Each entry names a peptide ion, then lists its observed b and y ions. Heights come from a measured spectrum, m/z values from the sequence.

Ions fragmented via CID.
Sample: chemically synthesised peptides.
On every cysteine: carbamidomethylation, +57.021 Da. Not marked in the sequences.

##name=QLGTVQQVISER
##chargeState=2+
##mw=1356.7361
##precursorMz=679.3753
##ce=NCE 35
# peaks
242.150 Th / 0.06 b2
299.171 Th / 0.01 b3
304.162 Th / 0.07 y2
366.206 Th / 0.03 y6^2
391.194 Th / 1.00 y3
400.219 Th / 0.03 b4
430.235 Th / 0.03 y7^2
479.769 Th / 0.03 y8^2
499.287 Th / 0.08 b5
504.278 Th / 0.59 y4
530.293 Th / 0.02 y9^2
558.804 Th / 0.10 y10^2
603.346 Th / 0.27 y5
615.346 Th / 0.07 y11^2
627.346 Th / 0.05 b6
731.405 Th / 0.41 y6
854.473 Th / 0.06 b8
859.463 Th / 0.97 y7
958.532 Th / 0.27 y8
967.557 Th / 0.17 b9
1054.589 Th / 0.02 b10
1059.579 Th / 0.07 y9
1116.601 Th / 0.39 y10
1183.632 Th / 0.02 b11
1229.685 Th / 0.01 y11
$$$$

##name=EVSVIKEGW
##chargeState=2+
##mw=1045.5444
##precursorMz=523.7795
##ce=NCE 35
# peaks
205.097 Th / 0.12 y1
229.118 Th / 0.09 b2
262.119 Th / 0.06 y2
316.150 Th / 0.02 b3
366.208 Th / 0.02 y6^2
391.161 Th / 0.08 y3
409.724 Th / 0.14 y7^2
415.219 Th / 0.04 b4
421.735 Th / 0.01 b8^2
459.258 Th / 0.01 y8^2
519.256 Th / 0.08 y4
632.340 Th / 1.00 y5
731.409 Th / 0.07 y6
785.440 Th / 0.01 b7
818.441 Th / 0.36 y7
842.462 Th / 0.04 b8
$$$$

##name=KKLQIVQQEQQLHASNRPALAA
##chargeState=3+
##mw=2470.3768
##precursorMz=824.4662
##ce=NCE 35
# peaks
257.197 Th / 0.06 b2
299.687 Th / 0.03 y6^2
345.213 Th / 0.03 y4
355.750 Th / 0.06 b6^2
356.709 Th / 0.04 y7^2
370.281 Th / 0.07 b3
400.225 Th / 0.03 y8^2
419.779 Th / 0.01 b7^2
435.743 Th / 0.03 y9^2
442.266 Th / 0.12 y5
483.808 Th / 0.01 b8^2
498.340 Th / 0.10 b4
504.273 Th / 0.14 y10^2
548.330 Th / 0.04 b9^2
560.815 Th / 0.10 y11^2
598.367 Th / 0.12 y6
611.424 Th / 0.18 b5
612.359 Th / 0.12 b10^2
624.844 Th / 0.10 y12^2
676.388 Th / 0.11 b11^2
688.873 Th / 0.10 y13^2
710.492 Th / 0.29 b6
712.410 Th / 0.19 y7
732.930 Th / 0.43 b12^2
753.395 Th / 0.22 y14^2
799.442 Th / 0.57 y8
801.460 Th / 0.69 b13^2
836.978 Th / 0.15 b14^2
838.551 Th / 0.11 b7
870.479 Th / 0.61 y9
880.494 Th / 0.10 b15^2
881.453 Th / 0.15 y16^2
930.987 Th / 0.61 y17^2
937.516 Th / 0.15 b16^2
966.609 Th / 0.06 b8
987.529 Th / 0.40 y18^2
1007.538 Th / 0.76 y10
1015.566 Th / 0.79 b17^2
1051.559 Th / 0.31 y19^2
1064.093 Th / 0.15 b18^2
1095.652 Th / 0.12 b9
1099.611 Th / 0.18 b19^2
1108.101 Th / 1.00 y20^2
1120.622 Th / 0.35 y11
1156.153 Th / 0.03 b20^2
1172.148 Th / 0.22 y21^2
1191.672 Th / 0.03 b21^2
1223.711 Th / 0.07 b10
1248.681 Th / 0.17 y12
1351.769 Th / 0.01 b11
1376.739 Th / 0.03 y13
1464.853 Th / 0.07 b12
1505.782 Th / 0.01 y14
$$$$

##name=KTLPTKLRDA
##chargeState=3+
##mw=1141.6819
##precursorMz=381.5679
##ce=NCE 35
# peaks
237.637 Th / 0.03 y4^2
343.234 Th / 0.03 b3
352.208 Th / 0.60 y6^2
361.183 Th / 0.13 y3
391.760 Th / 0.06 b7^2
400.735 Th / 0.61 y7^2
457.277 Th / 0.28 y8^2
474.267 Th / 0.39 y4
507.801 Th / 1.00 y9^2
527.324 Th / 0.07 b9^2
541.334 Th / 0.02 b5
602.362 Th / 0.06 y5
703.410 Th / 0.02 y6
800.462 Th / 0.08 y7
$$$$

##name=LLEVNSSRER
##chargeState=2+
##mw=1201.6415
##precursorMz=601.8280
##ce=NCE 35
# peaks
175.119 Th / 0.13 y1
227.175 Th / 0.20 b2
304.162 Th / 0.12 y2
317.667 Th / 0.03 y5^2
356.218 Th / 0.20 b3
374.688 Th / 0.07 y6^2
424.223 Th / 1.00 y7^2
455.286 Th / 0.08 b4
460.263 Th / 0.03 y3
488.744 Th / 0.37 y8^2
545.286 Th / 0.15 y9^2
547.295 Th / 0.03 y4
569.329 Th / 0.37 b5
634.327 Th / 0.07 y5
656.361 Th / 0.03 b6
748.370 Th / 0.12 y6
847.438 Th / 0.08 y7
899.495 Th / 0.07 b8
976.481 Th / 0.07 y8
1028.537 Th / 0.52 b9
$$$$

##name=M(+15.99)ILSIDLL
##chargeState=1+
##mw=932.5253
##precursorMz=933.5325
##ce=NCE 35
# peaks
360.213 Th / 0.01 y3
374.211 Th / 0.30 b3
461.243 Th / 0.11 b4
560.329 Th / 0.14 y5
574.327 Th / 0.16 b5
673.413 Th / 0.25 y6
689.354 Th / 0.72 b6
786.497 Th / 0.04 y7
802.438 Th / 1.00 b7
$$$$

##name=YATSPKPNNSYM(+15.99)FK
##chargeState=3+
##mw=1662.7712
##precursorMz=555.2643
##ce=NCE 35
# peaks
235.108 Th / 0.09 b2
336.155 Th / 0.02 b3
508.729 Th / 0.02 y8^2
530.757 Th / 0.02 b10^2
604.280 Th / 0.05 y4
621.303 Th / 0.32 y10^2
664.819 Th / 0.20 y11^2
691.312 Th / 0.02 y5
715.343 Th / 1.00 y12^2
750.861 Th / 0.06 y13^2
$$$$

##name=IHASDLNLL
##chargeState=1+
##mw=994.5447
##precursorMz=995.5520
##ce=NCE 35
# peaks
322.187 Th / 0.03 b3
409.219 Th / 0.02 b4
472.313 Th / 0.02 y4
524.246 Th / 0.08 b5
637.330 Th / 0.14 b6
745.409 Th / 0.04 y7
751.373 Th / 0.30 b7
864.457 Th / 1.00 b8
882.468 Th / 0.08 y8
$$$$

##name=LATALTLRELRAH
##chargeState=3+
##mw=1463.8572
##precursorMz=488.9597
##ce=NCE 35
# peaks
156.077 Th / 0.04 y1
185.128 Th / 0.11 b2
227.114 Th / 0.01 y2
248.653 Th / 0.02 y4^2
286.176 Th / 0.03 b3
357.213 Th / 0.03 b4
383.215 Th / 0.01 y3
391.225 Th / 0.02 y6^2
447.767 Th / 0.06 y7^2
470.297 Th / 0.20 b5
496.299 Th / 0.01 y4
498.291 Th / 0.13 y8^2
541.832 Th / 0.01 b10^2
554.833 Th / 0.35 y9^2
571.345 Th / 0.02 b6
590.352 Th / 0.34 y10^2
619.883 Th / 0.08 b11^2
625.342 Th / 0.08 y5
640.875 Th / 1.00 y11^2
655.401 Th / 0.19 b12^2
676.394 Th / 0.16 y12^2
781.443 Th / 0.01 y6
$$$$

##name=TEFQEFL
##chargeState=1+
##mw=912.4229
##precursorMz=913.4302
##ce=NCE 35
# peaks
378.166 Th / 0.07 b3
408.213 Th / 0.02 y3
506.225 Th / 0.14 b4
536.271 Th / 0.07 y4
635.267 Th / 0.56 b5
683.340 Th / 0.23 y5
782.336 Th / 1.00 b6
$$$$

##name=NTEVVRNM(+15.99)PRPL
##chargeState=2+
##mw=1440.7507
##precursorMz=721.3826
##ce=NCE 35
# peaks
216.098 Th / 0.08 b2
229.155 Th / 0.12 y2
345.140 Th / 0.08 b3
444.209 Th / 0.12 b4
480.732 Th / 0.16 b8^2
482.309 Th / 0.40 y4
499.782 Th / 0.04 y8^2
549.316 Th / 0.64 y9^2
607.309 Th / 1.00 b10^2
629.344 Th / 0.16 y5
655.835 Th / 0.12 b11^2
664.361 Th / 0.88 y11^2
699.378 Th / 0.44 b6
743.387 Th / 0.16 y6
813.421 Th / 0.12 b7
960.457 Th / 0.24 b8
$$$$

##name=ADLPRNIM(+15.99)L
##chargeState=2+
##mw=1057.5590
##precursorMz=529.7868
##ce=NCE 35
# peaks
187.071 Th / 0.02 b2
279.137 Th / 0.17 y2
300.155 Th / 0.13 b3
380.213 Th / 0.17 y6^2
390.722 Th / 0.03 b7^2
392.221 Th / 0.03 y3
397.208 Th / 0.07 b4
436.755 Th / 0.40 y7^2
464.239 Th / 1.00 b8^2
494.268 Th / 0.03 y8^2
506.264 Th / 0.07 y4
553.309 Th / 0.02 b5
662.365 Th / 0.05 y5
667.352 Th / 0.03 b6
759.418 Th / 0.62 y6
780.436 Th / 0.26 b7
872.502 Th / 0.03 y7
927.472 Th / 0.05 b8
$$$$

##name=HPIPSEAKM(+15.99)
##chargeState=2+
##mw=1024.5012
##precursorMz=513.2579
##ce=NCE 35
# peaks
166.053 Th / 0.20 y1
235.119 Th / 0.55 b2
266.648 Th / 0.15 b5^2
294.148 Th / 0.05 y2
331.169 Th / 0.05 b6^2
339.660 Th / 0.15 y6^2
348.203 Th / 0.15 b3
365.185 Th / 0.30 y3
430.735 Th / 0.25 b8^2
445.256 Th / 0.45 b4
661.330 Th / 0.25 b6
678.313 Th / 1.00 y6
732.367 Th / 0.30 b7
791.397 Th / 0.40 y7
860.462 Th / 0.35 b8
888.450 Th / 0.30 y8
$$$$

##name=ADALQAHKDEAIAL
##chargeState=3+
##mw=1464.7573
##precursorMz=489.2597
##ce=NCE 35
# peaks
187.071 Th / 0.01 b2
203.139 Th / 0.04 y2
548.293 Th / 0.01 y10^2
575.778 Th / 0.02 b11^2
604.835 Th / 0.02 y11^2
632.320 Th / 0.21 b12^2
640.354 Th / 0.08 y12^2
667.839 Th / 1.00 b13^2
697.867 Th / 0.02 y13^2
$$$$